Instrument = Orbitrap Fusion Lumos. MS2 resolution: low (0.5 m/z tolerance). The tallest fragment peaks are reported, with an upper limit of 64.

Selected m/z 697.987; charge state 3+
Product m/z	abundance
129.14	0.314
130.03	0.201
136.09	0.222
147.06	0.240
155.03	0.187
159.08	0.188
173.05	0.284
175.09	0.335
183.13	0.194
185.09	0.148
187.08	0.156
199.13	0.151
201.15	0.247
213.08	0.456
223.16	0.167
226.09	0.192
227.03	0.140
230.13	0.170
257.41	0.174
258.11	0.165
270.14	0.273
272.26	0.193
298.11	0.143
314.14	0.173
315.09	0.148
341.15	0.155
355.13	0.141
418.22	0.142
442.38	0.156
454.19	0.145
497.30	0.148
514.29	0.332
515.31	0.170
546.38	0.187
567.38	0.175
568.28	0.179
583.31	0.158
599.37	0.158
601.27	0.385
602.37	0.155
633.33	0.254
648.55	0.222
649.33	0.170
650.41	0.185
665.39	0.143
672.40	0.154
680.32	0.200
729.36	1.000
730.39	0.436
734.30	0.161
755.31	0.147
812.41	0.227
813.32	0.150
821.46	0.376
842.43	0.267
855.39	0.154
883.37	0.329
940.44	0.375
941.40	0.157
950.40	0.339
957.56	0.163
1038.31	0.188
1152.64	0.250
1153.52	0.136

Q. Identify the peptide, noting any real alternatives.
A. SAAS[Phospho]REDLAGPDIGASPQGGR
ID confidence: 0.90
Lower-ranked matches: S[Phospho]AASREDLAGPDIGASPQGGR (confidence 0.05)

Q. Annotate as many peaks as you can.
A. 729.36 y8 | 730.39 y8 isotope | 601.27 y6 | 940.44 b10-H3PO4 or y10-NH3 | 950.40 b20-H2O++ | 175.09 y1 | 514.29 y5 | 883.37 b9-H3PO4 | 842.43 y9 | 633.33 b13-H3PO4++ | 812.41 b8-H3PO4 | 648.55 y14++ | 159.08 b2 | 568.28 b11++ | 230.13 b3 | 957.56 y10 | 442.38 b9-H3PO4++ | 602.37 y6 isotope | 672.40 y7 | 813.32 b8-H3PO4 isotope | 665.39 precursor-H3PO4+++

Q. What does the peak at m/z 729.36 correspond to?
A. Peak m/z 729.36 -> y8: the last 8 residues (GASPQGGR), charge 1+.

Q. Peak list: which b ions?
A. b2, b3 and b11.